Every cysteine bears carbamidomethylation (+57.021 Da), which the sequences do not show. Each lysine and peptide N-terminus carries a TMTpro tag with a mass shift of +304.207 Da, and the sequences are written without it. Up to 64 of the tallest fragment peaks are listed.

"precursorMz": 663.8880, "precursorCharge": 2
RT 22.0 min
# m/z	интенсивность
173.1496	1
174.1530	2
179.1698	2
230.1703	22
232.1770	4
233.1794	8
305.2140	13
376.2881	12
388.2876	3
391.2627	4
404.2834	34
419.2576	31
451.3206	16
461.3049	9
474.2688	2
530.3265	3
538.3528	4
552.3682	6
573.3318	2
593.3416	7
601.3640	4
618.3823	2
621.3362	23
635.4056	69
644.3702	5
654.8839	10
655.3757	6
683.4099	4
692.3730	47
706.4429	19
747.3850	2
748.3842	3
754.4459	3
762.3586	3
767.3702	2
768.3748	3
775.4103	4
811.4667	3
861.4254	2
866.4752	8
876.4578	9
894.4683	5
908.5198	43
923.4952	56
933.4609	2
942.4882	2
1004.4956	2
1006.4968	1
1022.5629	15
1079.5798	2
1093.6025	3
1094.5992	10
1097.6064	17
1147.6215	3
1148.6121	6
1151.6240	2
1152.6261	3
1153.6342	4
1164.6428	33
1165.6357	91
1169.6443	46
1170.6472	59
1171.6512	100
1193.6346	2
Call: VGCAPSK
Reliability: 0.99
PTMs: only the fixed ones | Formula: C45[13C]14H101N11[15N]4O16S | Monoisotopic mass: 1325.7623 Da | Precursor error: -0.6 ppm | Share of listed intensity explained: 38% | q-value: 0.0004 | Measured neutral mass: 1325.761 Da | Residues whose order the peaks leave open: none
What each peak is: tag ion 305.2140 | a1 376.2881 | b1 404.2834 | y1 451.3206 | b2 461.3049 | y2 538.3528 | a3 593.3416 | y3-NH3 618.3823 | b3 621.3362 | y3 635.4056 | parent-H2O 2+ 654.8839 | parent-NH3 2+ 655.3757 | b4 692.3730 | y4 706.4429 | y5 866.4752 | b6 876.4578 | y6 923.4952

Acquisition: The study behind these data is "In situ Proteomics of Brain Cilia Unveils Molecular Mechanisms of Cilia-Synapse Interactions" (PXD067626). Organism(s): Mus musculus. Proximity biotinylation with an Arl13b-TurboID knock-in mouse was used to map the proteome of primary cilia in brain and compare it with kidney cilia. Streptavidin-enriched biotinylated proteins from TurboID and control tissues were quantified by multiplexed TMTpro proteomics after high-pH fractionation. The peptides result from digestion with trypsin. Dissociation method: HCD.